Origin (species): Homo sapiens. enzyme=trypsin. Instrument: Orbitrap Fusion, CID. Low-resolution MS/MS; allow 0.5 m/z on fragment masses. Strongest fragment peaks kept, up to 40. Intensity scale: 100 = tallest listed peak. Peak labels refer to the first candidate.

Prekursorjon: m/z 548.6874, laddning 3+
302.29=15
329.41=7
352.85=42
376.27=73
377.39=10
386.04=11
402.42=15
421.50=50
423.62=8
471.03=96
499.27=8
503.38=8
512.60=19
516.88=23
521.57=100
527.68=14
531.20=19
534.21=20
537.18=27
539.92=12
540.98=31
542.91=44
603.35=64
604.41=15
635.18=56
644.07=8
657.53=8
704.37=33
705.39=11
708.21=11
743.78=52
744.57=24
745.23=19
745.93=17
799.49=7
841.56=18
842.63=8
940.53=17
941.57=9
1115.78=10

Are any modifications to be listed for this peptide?
Yes, it is modified: a TMT 6/10/11-plex tag on the N-terminus, acetylation on K10 and a TMT 6/10/11-plex tag on K11.

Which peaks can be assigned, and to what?
mz,ion
302.29,y3++
352.85,y4++
376.27,y1
377.39,y1 isotope
386.04,b5++
402.42,y5++
421.50,b6++
471.03,b7++
521.57,b8++
540.98,b9-H2O++
542.91,prec-H2O+++
603.35,y3
604.41,y3 isotope
635.18,b10++
657.53,b4
704.37,y4
705.39,y4 isotope
841.56,b6
842.63,b6 isotope
940.53,b7
941.57,b7 isotope

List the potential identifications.
[TMT6plex]-VSQLLAVTGK[Acetyl]K[TMT6plex], probability 99%

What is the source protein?
Core-binding factor subunit beta (CBFB, Q13951), residues 168 to 178.

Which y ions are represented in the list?
y1, y3, y4 and y5.